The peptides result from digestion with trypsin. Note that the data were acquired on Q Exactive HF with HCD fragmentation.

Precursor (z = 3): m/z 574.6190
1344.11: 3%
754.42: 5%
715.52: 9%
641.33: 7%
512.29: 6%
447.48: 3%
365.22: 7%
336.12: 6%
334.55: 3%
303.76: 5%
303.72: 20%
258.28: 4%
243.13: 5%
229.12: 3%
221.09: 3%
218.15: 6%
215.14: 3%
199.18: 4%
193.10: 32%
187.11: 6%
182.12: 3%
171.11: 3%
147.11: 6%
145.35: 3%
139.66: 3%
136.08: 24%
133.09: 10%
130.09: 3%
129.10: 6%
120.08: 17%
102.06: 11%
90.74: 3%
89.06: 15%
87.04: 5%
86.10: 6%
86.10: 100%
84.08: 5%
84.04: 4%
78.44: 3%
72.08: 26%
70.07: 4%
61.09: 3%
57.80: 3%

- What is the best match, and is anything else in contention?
  GYGYDVEALLEFFAK
ID confidence: 99%

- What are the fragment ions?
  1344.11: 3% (unknown)
754.42: 5% (y6)
715.52: 9% (unknown)
641.33: 7% (y5)
512.29: 6% (y4)
447.48: 3% (unknown)
365.22: 7% (y3)
336.12: 6% (int GYD)
334.55: 3% (unknown)
303.76: 5% (unknown)
303.72: 20% (unknown)
258.28: 4% (unknown)
243.13: 5% (int LE)
229.12: 3% (int VE)
221.09: 3% (b2)
218.15: 6% (y2)
215.14: 3% (int LE-CO)
199.18: 4% (unknown)
193.10: 32% (a2)
187.11: 6% (unknown)
182.12: 3% (unknown)
171.11: 3% (unknown)
147.11: 6% (y1)
145.35: 3% (unknown)
139.66: 3% (unknown)
136.08: 24% (imm Y)
133.09: 10% (unknown)
130.09: 3% (y1-NH3)
129.10: 6% (y1-H2O)
120.08: 17% (imm F)
102.06: 11% (imm E)
90.74: 3% (unknown)
89.06: 15% (unknown)
87.04: 5% (unknown)
86.10: 6% (unknown)
86.10: 100% (imm L/I)
84.08: 5% (imm K-NH3)
84.04: 4% (imm E-H2O)
78.44: 3% (unknown)
72.08: 26% (imm V)
70.07: 4% (unknown)
61.09: 3% (unknown)
57.80: 3% (unknown)

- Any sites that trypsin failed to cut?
  Zero missed sites.

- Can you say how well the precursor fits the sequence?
  Calc. m/z 574.6189, error +0.2 ppm.